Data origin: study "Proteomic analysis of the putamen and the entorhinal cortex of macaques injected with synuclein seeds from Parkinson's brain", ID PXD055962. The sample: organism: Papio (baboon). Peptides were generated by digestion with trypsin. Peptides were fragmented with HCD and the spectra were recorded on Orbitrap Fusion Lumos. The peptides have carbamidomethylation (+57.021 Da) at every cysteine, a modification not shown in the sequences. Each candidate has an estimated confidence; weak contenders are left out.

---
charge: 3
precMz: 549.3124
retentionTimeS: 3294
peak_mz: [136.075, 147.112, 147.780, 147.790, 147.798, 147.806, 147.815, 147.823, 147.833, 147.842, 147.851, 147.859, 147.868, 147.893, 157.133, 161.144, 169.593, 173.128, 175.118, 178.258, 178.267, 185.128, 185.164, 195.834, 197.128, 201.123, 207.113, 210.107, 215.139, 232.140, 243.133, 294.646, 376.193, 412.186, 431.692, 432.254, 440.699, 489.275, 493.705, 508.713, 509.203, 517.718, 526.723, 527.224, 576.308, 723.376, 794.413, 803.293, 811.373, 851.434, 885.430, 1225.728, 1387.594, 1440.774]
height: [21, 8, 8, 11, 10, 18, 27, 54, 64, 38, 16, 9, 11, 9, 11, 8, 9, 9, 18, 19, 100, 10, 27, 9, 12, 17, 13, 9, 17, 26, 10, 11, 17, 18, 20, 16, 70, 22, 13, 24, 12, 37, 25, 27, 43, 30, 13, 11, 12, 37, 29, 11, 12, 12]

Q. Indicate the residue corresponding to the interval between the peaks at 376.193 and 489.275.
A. They sit 113.082 apart, and that matches leucine or isoleucine (L/I) (residue mass 113.084).

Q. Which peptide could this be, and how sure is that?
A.
1. LEKPLTIGAFSLNSR (0.99)

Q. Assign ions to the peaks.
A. y1 = 175.12, a2 = 215.14, b2 = 243.13, y3 = 376.19, y4 = 489.28, y5 = 576.31, y6 = 723.38, y7 = 794.41, y8 = 851.43

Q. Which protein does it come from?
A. Copine-5 (CPNE5, A0A096NHT0, Papio anubis), residues 130 to 144.

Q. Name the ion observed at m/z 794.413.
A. The peak at m/z 794.413 is the ion y7, which here means the last 7 residues (AFSLNSR), charge 1+.